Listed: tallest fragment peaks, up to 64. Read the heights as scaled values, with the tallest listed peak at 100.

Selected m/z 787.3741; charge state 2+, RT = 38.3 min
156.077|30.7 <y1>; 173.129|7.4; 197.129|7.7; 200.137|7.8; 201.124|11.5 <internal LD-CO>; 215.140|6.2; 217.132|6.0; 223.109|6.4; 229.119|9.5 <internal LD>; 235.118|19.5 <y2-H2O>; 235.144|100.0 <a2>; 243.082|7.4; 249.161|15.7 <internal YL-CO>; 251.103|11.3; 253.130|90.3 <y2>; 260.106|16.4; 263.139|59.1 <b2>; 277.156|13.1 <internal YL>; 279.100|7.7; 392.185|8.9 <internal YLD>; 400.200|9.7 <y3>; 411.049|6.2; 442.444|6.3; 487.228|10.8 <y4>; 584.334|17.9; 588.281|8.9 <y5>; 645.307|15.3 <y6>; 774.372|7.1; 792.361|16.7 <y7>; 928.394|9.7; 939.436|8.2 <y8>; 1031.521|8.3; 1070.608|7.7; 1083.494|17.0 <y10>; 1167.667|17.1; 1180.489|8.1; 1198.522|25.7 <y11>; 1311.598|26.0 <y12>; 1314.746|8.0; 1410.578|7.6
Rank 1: VYLDGSFFGTSFPH (99%)
Formula: C76H100N16O21
Mass error: +5.6 ppm
Intensity explained: 72%
Bond coverage: 11 of 13
Termini: one end was not made by the enzyme
Order not shown by the fragments: V1-Y2, G5-S6

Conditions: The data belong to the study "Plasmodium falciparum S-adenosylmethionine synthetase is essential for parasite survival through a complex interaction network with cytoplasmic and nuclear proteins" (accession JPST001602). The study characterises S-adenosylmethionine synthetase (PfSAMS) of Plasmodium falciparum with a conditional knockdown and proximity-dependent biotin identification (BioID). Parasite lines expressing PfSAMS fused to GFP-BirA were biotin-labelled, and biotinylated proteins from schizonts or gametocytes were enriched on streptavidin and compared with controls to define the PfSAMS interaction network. Sample details: organism: Plasmodium falciparum; strain: NF54; extract: streptavidin pull-down of biotinylated proteins; method: nanoLC-MS/MS Orbitrap Exploris 480 DDA positive mode. Proteolysis: trypsin. Note that fragmentation was by HCD.